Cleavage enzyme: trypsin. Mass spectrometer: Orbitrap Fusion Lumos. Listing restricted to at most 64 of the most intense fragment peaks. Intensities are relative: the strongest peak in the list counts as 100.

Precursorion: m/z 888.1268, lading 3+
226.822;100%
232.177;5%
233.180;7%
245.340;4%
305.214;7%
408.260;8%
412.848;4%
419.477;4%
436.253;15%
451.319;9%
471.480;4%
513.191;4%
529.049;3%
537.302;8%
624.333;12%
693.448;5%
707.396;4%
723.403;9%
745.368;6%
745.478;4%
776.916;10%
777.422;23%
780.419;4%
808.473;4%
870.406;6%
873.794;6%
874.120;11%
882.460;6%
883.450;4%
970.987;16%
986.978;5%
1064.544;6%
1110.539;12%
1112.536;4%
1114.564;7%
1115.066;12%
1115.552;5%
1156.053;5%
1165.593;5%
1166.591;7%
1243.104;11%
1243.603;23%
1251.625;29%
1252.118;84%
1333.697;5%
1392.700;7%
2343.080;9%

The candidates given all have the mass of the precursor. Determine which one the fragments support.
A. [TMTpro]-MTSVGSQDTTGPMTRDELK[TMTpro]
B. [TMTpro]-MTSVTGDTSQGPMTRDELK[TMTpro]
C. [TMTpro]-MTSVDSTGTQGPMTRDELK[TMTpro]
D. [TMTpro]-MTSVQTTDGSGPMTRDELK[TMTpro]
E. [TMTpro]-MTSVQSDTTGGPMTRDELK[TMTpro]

Answer: A

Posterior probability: 99%
Fragment ions: 305.214 (cleaved tag), 408.260 (a1), 436.253 (b1), 451.319 (y1), 537.302 (b2), 624.333 (b3), 693.448 (y3), 723.403 (b4), 776.916 (y11(2+)), 780.419 (b5), 808.473 (y4), 882.460 (parent-NH3(3+)), 1110.539 (b8), 1333.697 (y9-NH3)